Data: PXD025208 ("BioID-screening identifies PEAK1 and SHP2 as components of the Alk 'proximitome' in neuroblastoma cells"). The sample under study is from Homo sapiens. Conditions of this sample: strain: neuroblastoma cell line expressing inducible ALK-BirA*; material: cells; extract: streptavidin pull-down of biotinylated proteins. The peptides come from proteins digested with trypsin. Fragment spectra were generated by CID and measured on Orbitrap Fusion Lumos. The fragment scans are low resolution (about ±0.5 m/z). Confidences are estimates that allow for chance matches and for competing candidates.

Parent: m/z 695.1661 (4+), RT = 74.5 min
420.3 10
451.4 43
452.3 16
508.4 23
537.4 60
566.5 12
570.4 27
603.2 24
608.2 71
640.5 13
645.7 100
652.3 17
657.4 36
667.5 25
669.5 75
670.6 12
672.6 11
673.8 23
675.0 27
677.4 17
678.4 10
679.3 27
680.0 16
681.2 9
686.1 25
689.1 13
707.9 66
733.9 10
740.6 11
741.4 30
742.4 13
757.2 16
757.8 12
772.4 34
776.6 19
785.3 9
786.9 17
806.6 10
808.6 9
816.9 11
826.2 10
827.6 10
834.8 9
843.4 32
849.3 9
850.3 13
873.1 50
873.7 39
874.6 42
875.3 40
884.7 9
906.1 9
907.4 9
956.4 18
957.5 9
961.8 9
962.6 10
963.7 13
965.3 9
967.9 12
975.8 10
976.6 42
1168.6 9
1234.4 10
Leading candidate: (tmtpro)-DK(tmtpro)PLK(tmtpro)DVIIADC(mmts)GK(tmtpro)
Estimated confidence: 99%
PTMs: a TMTpro tag on the N-terminus, a TMTpro tag on K2, a TMTpro tag on K5, methylthio (MMTS) blocking on C12 and a TMTpro tag on K14; Chemical formula: C99[13C]28H217N21[15N]8O33S2; Share of listed intensity explained: 32%; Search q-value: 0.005; Species: Homo sapiens; Neutral mass: 2776.635 Da; Residues the ladder does not order: P3-D6, V7-I8
Peak labels:
420.3 10 b1+
451.4 43 y1+
452.3 16 y1+ 13C
508.4 23 y2+
537.4 60 ?
566.5 12 ?
570.4 27 ?
603.2 24 ?
608.2 71 b8+++
640.5 13 ?
645.7 100 ?
652.3 17 ?
657.4 36 y3+
667.5 25 ?
669.5 75 b10+++
670.6 12 ?
672.6 11 ?
673.8 23 ?
675.0 27 ?
677.4 17 ?
678.4 10 ?
679.3 27 ?
680.0 16 ?
681.2 9 ?
686.1 25 ?
689.1 13 ?
707.9 66 b11+++
733.9 10 ?
740.6 11 ?
741.4 30 ?
742.4 13 ?
757.2 16 ?
757.8 12 ?
772.4 34 y4+
776.6 19 ?
785.3 9 ?
786.9 17 ?
806.6 10 ?
808.6 9 ?
816.9 11 ?
826.2 10 ?
827.6 10 ?
834.8 9 ?
843.4 32 y5+
849.3 9 ?
850.3 13 ?
873.1 50 ?
873.7 39 ?
874.6 42 ?
875.3 40 ?
884.7 9 ?
906.1 9 ?
907.4 9 ?
956.4 18 y6+
957.5 9 y6+ 13C
961.8 9 ?
962.6 10 ?
963.7 13 y12++
965.3 9 ?
967.9 12 ?
975.8 10 ?
976.6 42 ?
1168.6 9 y8+
1234.4 10 ?